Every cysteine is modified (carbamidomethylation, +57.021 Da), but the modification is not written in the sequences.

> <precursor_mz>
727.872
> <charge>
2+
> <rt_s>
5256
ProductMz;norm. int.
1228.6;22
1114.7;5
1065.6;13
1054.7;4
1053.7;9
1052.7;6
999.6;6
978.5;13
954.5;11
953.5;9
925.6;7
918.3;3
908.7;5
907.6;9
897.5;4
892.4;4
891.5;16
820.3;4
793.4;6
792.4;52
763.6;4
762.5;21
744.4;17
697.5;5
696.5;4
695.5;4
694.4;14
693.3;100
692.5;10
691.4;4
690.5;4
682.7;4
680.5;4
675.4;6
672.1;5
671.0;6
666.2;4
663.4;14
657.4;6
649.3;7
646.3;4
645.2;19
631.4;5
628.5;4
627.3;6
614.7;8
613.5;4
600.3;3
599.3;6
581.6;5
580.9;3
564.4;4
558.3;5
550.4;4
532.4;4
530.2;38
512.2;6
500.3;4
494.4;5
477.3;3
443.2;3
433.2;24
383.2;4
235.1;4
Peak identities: 433.2: y3 +HNY; 530.2: y4 +P; 693.3: y5 +Y; 792.4: y6 +V; 891.5: y7 +V; 978.5: y8 +S; 1065.6: y9 +S; 1228.6: y10 +Y; 477.3: b4; 564.4: b5 +S; 663.4: b6 +V; 762.5: b7 +V; 925.6: b8 +Y; 512.2: y4-18; 675.4: y5-18; 645.2: b6-18; 744.4: b7-18; 907.6: b8-18; 897.5: a8; 646.3: b6-18 isotope; 694.4: y5 isotope; 763.6: b7 isotope; 793.4: y6 isotope; 892.4: y7 isotope; 908.7: b8-18 isotope
Proposed peptide: ILYSSVVYPHNY
Confidence in the match: high
Molecular formula: C70H99N15O19
Theoretical neutral mass: 1453.7242 Da
Matched intensity: 68%
Cleavage: one end was not made by the enzyme

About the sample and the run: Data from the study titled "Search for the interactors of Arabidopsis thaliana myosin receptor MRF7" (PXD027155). This one is from Arabidopsis thaliana. The peptides come from proteins digested with trypsin. Note that the data were acquired on LTQ Orbitrap Velos with CID fragmentation. Low-resolution MS/MS; allow 0.5 m/z on fragment masses.